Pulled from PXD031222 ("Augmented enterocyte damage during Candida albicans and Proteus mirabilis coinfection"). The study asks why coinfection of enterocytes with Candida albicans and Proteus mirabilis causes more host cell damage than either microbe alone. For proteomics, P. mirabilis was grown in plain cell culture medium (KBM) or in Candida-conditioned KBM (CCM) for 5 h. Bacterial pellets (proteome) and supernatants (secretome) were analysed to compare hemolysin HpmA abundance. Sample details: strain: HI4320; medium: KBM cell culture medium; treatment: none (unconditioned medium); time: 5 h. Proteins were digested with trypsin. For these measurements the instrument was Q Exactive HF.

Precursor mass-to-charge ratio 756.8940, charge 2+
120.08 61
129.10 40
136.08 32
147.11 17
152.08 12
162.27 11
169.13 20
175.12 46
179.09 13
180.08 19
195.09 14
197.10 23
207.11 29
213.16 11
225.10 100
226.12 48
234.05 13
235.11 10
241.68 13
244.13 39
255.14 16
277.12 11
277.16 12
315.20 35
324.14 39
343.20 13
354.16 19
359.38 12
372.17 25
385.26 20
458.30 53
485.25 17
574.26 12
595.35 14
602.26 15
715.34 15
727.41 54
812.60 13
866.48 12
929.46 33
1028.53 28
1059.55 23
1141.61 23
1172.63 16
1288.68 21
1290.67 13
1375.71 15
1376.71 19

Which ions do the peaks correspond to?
{"y1": 175.12, "y3": 385.26, "y6": 727.41, "y8": 929.46, "y9": 1028.53, "y10": 1141.61, "y11": 1288.68, "y12": 1375.71, "b2": 225.10, "b3": 372.17, "b4": 485.25, "y2-NH3": 255.14, "b3-H2O": 354.16, "a2": 197.10, "int(LV)": 213.16, "immonium F": 120.08, "y12 M+1": 1376.71}

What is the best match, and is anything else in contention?
HSFLVSDVNELPR
Confidence: firm
Lower-ranked matches: none in contention